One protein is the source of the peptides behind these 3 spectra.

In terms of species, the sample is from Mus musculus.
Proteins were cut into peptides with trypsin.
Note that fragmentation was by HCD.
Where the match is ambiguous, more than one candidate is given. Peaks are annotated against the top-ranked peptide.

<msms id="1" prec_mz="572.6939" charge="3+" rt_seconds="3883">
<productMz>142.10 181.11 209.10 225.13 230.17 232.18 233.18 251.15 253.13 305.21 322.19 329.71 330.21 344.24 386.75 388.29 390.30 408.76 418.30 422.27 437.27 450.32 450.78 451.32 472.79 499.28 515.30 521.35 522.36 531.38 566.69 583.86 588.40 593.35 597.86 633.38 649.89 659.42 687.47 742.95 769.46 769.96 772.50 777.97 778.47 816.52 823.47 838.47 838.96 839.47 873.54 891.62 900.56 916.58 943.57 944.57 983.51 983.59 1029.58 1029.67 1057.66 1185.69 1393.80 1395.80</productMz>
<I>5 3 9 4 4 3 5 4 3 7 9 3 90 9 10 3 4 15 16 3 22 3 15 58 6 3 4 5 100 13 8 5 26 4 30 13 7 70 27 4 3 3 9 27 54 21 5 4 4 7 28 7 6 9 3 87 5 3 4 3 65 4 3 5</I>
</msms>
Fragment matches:
y1+ +K(tmtpro): 451.32
y2+ +A: 522.36
y3+ +H: 659.42
y3++: 330.21
y4+ +I: 772.50
y4++: 386.75
y5++ +A: 422.27
y6+ +G: 900.56
y6++: 450.78
y7++ +E: 515.30
y9+ +GV: 1185.69
y9++: 593.35
y10++ +L: 649.89
b1+ +(tmtpro)-L: 418.30
b2+ +L: 531.38
b3+ +G: 588.40
b4+ +V: 687.47
b5+ +E: 816.52
b6+ +G: 873.54
b7+ +A: 944.57
b8+ +I: 1057.66
b9++ +H: 597.86
b10++ +A: 633.38
a1+: 390.30
a7+: 916.58
a8+: 1029.67
parent-H2O+++: 566.69
HA-CO internal: 181.11
HA internal: 209.10
IH internal: 251.15
AIH internal: 322.19
cleaved tag: 305.21
Rank 1: (tmtpro)-LLGVEGAIHAK(tmtpro) (firm)

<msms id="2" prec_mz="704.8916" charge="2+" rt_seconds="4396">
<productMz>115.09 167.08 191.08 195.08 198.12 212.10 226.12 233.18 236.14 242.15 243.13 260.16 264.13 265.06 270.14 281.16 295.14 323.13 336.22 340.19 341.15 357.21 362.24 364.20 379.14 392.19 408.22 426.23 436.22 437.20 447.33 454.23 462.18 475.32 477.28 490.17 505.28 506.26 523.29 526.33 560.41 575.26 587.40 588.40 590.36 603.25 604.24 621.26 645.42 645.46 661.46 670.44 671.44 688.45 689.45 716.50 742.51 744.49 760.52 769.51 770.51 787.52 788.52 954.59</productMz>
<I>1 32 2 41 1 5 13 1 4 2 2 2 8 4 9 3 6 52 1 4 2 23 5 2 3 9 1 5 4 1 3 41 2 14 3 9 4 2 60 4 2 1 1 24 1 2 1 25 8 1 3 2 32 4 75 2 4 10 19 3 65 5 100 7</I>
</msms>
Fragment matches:
y2+ +QI: 260.16
y3+ +P: 357.21
y5+ +PS(ph): 621.26
b1+ +(tmtpro)-G: 362.24
b2+ +L: 475.32
b3+ +L: 588.40
b4+ +T: 689.45
b5+ +V: 788.52
y2-H2O+: 242.15
y2-NH3+: 243.13
y3-NH3+: 340.19
y4-H3PO4+: 426.23
y5-H3PO4+: 523.29
y5-H2O+: 603.25
y5-NH3+: 604.24
b4-H2O+: 671.44
b5-H2O+: 770.51
b7-H3PO4+: 954.59
a2+: 447.33
a3+: 560.41
a4+: 661.46
a5+: 760.52
PQ-CO internal: 198.12
PQ internal: 226.12
PS(ph) internal: 265.06
PS(ph)PQ internal: 490.17
Rank 1: (tmtpro)-GLLTVPS(ph)PQI (firm)

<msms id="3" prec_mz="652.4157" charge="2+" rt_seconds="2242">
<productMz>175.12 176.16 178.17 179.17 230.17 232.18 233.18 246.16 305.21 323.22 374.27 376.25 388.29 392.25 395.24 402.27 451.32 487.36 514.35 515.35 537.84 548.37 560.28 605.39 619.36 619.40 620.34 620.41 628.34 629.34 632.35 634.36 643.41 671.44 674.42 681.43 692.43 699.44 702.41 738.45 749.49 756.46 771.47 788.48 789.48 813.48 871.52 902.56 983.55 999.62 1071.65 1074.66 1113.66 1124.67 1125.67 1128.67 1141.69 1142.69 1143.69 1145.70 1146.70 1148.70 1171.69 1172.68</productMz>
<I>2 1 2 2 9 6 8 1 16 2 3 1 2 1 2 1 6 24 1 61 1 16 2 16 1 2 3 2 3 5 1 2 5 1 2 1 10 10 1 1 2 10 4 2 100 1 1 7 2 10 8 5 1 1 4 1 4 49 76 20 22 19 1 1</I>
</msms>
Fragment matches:
y1+ +K(tmtpro): 451.32
y2+ +P: 548.37
y3+ +G: 605.39
y4+ +S: 692.43
y5+ +P: 789.48
y5++: 395.24
y6+ +L: 902.56
b1+ +(tmtpro)-P: 402.27
b2+ +L: 515.35
b4+ +PS: 699.44
b5+ +G: 756.46
y4-H2O+: 674.42
y5-H2O+: 771.47
b4-H2O+: 681.43
b5-H2O+: 738.45
a1+: 374.27
a2+: 487.36
a4+: 671.44
parent-H2O++: 643.41
cleaved tag: 305.21
Rank 1: (tmtpro)-PLPSGPK(tmtpro) (firm)

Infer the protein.
TBC domain-containing protein kinase-like protein (Tbck, Q8BM85).

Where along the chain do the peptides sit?
PLPSGPK (178-184), LLGVEGAIHAK (479-489), GLLTVPSPQI (884-893).

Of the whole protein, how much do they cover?
A total of 28 of 893 residues (3%).